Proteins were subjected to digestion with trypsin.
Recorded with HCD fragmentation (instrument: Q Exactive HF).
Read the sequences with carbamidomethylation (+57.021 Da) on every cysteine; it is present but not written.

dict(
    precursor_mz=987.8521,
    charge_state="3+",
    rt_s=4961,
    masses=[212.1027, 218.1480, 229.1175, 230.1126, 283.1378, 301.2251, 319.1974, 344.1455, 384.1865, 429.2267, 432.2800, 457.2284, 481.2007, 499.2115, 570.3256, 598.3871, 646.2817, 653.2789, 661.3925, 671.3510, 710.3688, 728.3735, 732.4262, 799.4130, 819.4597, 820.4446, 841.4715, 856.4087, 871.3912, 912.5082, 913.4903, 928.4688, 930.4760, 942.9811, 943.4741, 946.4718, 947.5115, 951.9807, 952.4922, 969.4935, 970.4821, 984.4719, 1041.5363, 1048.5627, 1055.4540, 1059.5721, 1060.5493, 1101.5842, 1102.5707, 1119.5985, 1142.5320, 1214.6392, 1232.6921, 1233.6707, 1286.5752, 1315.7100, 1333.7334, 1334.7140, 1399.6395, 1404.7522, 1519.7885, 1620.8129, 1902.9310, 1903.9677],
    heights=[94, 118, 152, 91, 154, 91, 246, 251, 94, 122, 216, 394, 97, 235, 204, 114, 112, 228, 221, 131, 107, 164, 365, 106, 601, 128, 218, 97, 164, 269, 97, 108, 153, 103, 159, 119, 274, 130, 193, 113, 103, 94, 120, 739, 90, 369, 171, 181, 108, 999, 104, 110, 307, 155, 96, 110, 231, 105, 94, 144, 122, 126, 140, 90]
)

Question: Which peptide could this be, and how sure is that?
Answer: DLDLITGIAFPNATDATIATQSATQITAK
Probability correct: 99%

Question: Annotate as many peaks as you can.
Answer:
y11+ 1119.60
y10+ 1048.56
y8+ 819.46
b4+ 457.23
b10+ 1059.57
y7+ 732.43
y12+ 1232.69
y9+ 947.51
b9+ 912.51
b3+ 344.15
y3+ 319.20
internal PNATD 499.21
y13+ 1333.73
y6+ 661.39
b8+ 841.47
y4+ 432.28
y11-H2O+ 1101.58
b7+ 728.37
y19-NH3++ 943.47
internal PNA 283.14
y9-NH3+ 930.48
b2+ 229.12
y14+ 1404.75
b6+ 671.35
y19++ 951.98
y16+ 1620.81
y15+ 1519.79
y2+ 218.15
y13-H2O+ 1315.71
y11-NH3+ 1102.57
b7-H2O+ 710.37
y19-H2O++ 942.98
internal PNAT 384.19
internal PN 212.10
internal TQ 230.11

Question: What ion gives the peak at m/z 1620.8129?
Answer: You are looking at y16+ at m/z 1620.8129, which corresponds to the last 16 residues (TDATIATQSATQITAK), charge 1+.